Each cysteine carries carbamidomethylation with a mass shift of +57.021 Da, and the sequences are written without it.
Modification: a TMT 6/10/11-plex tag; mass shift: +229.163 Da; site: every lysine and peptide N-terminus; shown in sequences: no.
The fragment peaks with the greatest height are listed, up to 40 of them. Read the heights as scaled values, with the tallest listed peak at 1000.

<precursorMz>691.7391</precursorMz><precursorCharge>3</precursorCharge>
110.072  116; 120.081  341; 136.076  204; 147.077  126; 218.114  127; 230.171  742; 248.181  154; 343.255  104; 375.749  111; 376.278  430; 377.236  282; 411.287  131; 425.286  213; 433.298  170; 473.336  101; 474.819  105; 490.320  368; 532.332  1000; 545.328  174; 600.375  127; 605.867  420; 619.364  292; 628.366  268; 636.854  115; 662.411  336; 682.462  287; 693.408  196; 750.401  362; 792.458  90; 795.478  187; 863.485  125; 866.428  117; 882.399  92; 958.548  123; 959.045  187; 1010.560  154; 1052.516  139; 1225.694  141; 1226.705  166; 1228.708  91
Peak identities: 376.28 -> y1 +K, 490.32 -> y2 +N, 619.36 -> y3 +E, 750.40 -> y4 +M, 863.49 -> y5 +L, 1010.56 -> y6 +F, 375.75 -> b2++ +KY, 425.29 -> b3++ +V, 474.82 -> b4++ +V, 532.33 -> b5++ +D, 605.87 -> b6++ +F, 662.41 -> b7++ +L, 792.46 -> b9++ +ME, 120.08 -> imm(F), 136.08 -> imm(Y), 230.17 -> cleaved tag
Top hit: KYVVDFLMENK (99%)
Calculated monoisotopic mass: 2072.1949 Da | Backbone bonds with an ion: 9 of 10 | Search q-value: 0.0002 | Protein: Translation initiation factor eIF2B subunit gamma (Eif2b3, P70541) | Residues: 209-219 | Observed mass: 2072.195 Da | Stretches of unproven order: K1-Y2

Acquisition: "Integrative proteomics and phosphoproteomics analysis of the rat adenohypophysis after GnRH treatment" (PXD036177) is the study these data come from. organism=Rattus norvegicus. The sample was digested using trypsin. Fragmentation was carried out by HCD, with Q Exactive HF as the instrument.